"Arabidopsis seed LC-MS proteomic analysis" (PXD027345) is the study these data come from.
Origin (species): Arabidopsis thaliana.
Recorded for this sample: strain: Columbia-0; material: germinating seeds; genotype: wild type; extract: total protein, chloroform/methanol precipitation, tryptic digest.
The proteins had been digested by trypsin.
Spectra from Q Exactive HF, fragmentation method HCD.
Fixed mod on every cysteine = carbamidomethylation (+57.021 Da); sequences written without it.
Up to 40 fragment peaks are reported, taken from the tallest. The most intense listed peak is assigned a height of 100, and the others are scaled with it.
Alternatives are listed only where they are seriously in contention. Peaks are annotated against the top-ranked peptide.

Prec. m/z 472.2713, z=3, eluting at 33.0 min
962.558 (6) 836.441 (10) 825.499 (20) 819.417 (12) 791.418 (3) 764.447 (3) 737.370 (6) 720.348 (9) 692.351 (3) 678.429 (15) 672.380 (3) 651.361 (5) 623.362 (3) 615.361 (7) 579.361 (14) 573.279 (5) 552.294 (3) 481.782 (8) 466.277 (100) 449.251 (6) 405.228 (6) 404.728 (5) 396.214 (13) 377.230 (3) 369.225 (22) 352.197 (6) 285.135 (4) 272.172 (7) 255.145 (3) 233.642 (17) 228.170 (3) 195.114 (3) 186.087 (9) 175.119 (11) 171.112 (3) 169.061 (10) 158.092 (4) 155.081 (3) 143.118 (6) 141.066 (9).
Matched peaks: 175.119: y1; 272.172: y2; 369.225: y3; 466.277: y4; 233.642: y4^2+; 579.361: y5; 678.429: y6; 825.499: y7; 962.558: y8; 481.782: y8^2+; 615.361: y11^2+; 672.380: y12^2+; 186.087: b2; 737.370: b7; 836.441: b8; 255.145: y2-NH3; 352.197: y3-NH3; 449.251: y4-NH3; 169.061: b2-NH3; 573.279: b6-NH3; 720.348: b7-NH3; 819.417: b8-NH3; 158.092: a2; 155.081: internal GP; 195.114: internal PP; 285.135: internal HF; 405.228: internal GPLH
Best hit: ANGPLHFVIPPPR - 0.99
PTMs: none
Calculated monoisotopic mass: 1413.7881 Da
Intensity explained: 84%
Bonds covered: 10 of 12
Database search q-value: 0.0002
Residues whose order the peaks leave open: G3-L5